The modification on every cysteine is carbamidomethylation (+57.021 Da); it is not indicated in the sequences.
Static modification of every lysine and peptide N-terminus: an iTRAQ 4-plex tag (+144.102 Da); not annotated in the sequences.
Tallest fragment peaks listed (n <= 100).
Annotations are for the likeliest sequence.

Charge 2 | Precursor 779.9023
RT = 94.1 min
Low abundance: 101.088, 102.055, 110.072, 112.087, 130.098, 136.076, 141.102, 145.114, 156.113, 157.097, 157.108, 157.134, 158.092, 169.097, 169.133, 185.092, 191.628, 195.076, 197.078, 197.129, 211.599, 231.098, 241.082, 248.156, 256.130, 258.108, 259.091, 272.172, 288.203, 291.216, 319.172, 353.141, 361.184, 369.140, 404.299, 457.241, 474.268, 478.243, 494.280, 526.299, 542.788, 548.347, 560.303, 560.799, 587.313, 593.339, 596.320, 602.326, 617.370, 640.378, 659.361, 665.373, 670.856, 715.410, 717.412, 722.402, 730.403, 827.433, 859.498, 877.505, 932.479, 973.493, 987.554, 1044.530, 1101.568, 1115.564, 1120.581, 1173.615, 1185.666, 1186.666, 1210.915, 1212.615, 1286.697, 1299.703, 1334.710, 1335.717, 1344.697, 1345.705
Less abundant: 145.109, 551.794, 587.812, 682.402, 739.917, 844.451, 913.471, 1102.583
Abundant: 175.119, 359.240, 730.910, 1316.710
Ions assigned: 175.119 y1+, 288.203 y2+, 359.240 y3+, 474.268 y4+, 602.326 y5+, 844.451 y7+, 548.347 b2+, 157.108 y1-H2O+, 158.092 y1-NH3+, 457.241 y4-NH3+, 827.433 y7-NH3+, 913.471 y8-H3PO4+, 1185.666 y9-H3PO4+, 593.339 y9-H3PO4++, 617.370 b3-H3PO4+, 859.498 b5-H3PO4+, 987.554 b6-H3PO4+, 494.280 b6-H3PO4++, 1102.583 b7-H3PO4+, 551.794 b7-H3PO4++, 1173.615 b8-H3PO4+, 587.313 b8-H3PO4++, 1286.697 b9-H3PO4+, 248.156 a1+, 730.910 p-H3PO4++, 258.108 internal EQ, 102.055 imm. E, 112.087 imm. R-NH3, 145.109 tag ion, 587.812 b8-H3PO4++ 13C
Call: MKS(+79.97)LEQDALR (99%)
Mods: phosphorylation on S3
Formula: C57[13C]6H112N17[15N]2O22PS
Calculated monoisotopic mass: 1557.7830 Da
Mass error: +4.5 ppm
Matched intensity: 61%
Source protein: Protein scribble homolog (Scrib, Q80U72)
Location: 1516-1525

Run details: The sample comes from Mus musculus. Conditions of this sample: material: primary astrocytes; extract: singly phosphorylated peptides; fraction: 2. Proteins were digested with trypsin. The instrument in this experiment was Q Exactive.